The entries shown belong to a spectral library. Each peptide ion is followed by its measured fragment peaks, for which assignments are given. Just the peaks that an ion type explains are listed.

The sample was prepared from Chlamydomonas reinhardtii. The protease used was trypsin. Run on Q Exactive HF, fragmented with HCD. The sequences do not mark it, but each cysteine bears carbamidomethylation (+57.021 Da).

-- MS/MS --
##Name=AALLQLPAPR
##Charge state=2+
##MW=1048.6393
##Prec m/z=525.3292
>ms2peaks
(115.09 55) a2
(143.08 49) b2
(175.12 69) y1
(255.14 41) y2-NH3
(256.17 100) b3
(272.17 28) y2
(440.26 75) y4
(553.34 47) y5
(681.40 46) y6
(794.48 61) y7
ID confidence: confident, 99%

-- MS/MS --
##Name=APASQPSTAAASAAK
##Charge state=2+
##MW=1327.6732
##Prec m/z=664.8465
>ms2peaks
(101.07 14) Imm-Q
(129.10 26) y1-H2O
(141.10 50) a2
(147.11 18) y1
(159.08 9) int. AS
(169.10 67) b2
(216.10 11) int. SQ
(218.15 12) y2
(238.12 13) int. PAS-H2O
(240.13 33) b3
(256.13 14) int. PAS
(309.16 13) b4-H2O
(327.17 12) b4
(376.22 9) y4
(384.19 21) int. PASQ
(437.21 13) b5-H2O
(447.25 11) y5
(455.22 16) b5
(629.33 9) y14^2+
(777.40 8) y9
(874.46 100) y10
(1089.54 14) y12
(1160.58 10) y13
ID confidence: confident, 99%

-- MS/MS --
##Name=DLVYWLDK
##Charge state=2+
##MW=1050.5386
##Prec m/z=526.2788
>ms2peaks
(129.10 25) y1-H2O
(130.09 7) y1-NH3
(136.08 13) Imm-Y
(147.11 12) y1
(159.09 16) Imm-W
(201.12 100) a2
(229.12 40) b2
(262.14 15) y2
(322.16 6) int. YW-CO
(350.15 13) int. YW
(375.23 19) y3
(449.22 7) int. VYW
(561.31 16) y4
(724.36 17) y5
(823.43 11) y6
ID confidence: confident, 99%